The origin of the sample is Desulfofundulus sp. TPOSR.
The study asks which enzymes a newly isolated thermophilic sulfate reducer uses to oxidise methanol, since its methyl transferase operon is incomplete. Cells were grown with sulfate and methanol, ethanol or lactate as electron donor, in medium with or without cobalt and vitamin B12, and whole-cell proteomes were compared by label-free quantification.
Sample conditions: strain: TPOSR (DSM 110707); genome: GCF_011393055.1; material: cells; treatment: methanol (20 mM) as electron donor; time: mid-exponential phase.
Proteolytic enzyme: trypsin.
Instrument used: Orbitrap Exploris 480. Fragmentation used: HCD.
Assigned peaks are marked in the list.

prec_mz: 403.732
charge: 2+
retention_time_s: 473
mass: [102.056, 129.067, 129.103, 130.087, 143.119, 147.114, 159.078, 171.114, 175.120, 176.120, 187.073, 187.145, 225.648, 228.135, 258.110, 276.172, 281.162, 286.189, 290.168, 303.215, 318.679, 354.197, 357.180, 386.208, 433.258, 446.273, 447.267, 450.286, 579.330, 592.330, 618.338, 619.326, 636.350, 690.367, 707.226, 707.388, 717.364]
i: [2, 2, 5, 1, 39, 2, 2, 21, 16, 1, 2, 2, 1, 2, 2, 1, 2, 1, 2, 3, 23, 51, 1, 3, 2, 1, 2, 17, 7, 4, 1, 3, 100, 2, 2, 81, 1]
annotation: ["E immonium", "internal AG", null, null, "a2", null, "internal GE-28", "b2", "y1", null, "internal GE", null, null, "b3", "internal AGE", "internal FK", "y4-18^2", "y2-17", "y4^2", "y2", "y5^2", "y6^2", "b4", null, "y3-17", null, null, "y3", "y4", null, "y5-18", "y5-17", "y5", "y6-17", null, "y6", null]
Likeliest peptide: VAGEFKR
Confidence in the match: 99%
Alternatives: none in contention
PTMs: none
Elemental formula: C36H59N11O10
Theoretical neutral mass: 805.4446 Da
Matched intensity: 94%
Bond coverage: 6 of 6
Neutral mass: 805.449 Da
Stretches of unproven order: none